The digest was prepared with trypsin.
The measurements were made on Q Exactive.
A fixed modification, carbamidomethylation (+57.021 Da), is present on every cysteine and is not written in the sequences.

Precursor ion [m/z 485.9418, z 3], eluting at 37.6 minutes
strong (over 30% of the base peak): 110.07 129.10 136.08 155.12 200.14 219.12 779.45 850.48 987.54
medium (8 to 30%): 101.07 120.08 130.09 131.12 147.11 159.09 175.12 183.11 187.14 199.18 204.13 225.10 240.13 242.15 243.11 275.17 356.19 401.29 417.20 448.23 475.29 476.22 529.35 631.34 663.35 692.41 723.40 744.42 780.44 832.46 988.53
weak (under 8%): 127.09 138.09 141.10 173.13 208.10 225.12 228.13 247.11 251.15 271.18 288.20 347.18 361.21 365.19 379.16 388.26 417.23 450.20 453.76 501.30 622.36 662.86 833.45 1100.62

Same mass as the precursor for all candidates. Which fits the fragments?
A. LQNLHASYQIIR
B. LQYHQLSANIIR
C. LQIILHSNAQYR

Selected: A, LQNLHASYQIIR. Matching the b and y ions to the spectrum gives 11 for A, 4 for B and 2 for C.

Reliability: firm, 99%
Ions assigned: y(1) +R (175.12) | y(2) +I (288.20) | y(3) +I (401.29) | y(4) +Q (529.35) | y(5) +Y (692.41) | y(6) +S (779.45) | y(7) +A (850.48) | y(8) +H (987.54) | y(9) +L (1100.62) | b(2) +LQ (242.15) | b(3) +N (356.19) | y(2)-NH3 (271.18) | y(7)-H2O (832.46) | y(7)-NH3 (833.45) | y(7)-NH3^2 (417.23) | y(11)-H2O^2 (662.86) | y(11)-NH3^2 (663.35) | b(2)-NH3 (225.12) | int(NL-CO) (200.14) | int(NL) (228.13) | int(QN) (243.11) | int(LH) (251.15) | int(NLH) (365.19) | int(SYQ) (379.16) | int(ASYQ) (450.20) | Q immonium (101.07) | H immonium (110.07) | Y immonium (136.08)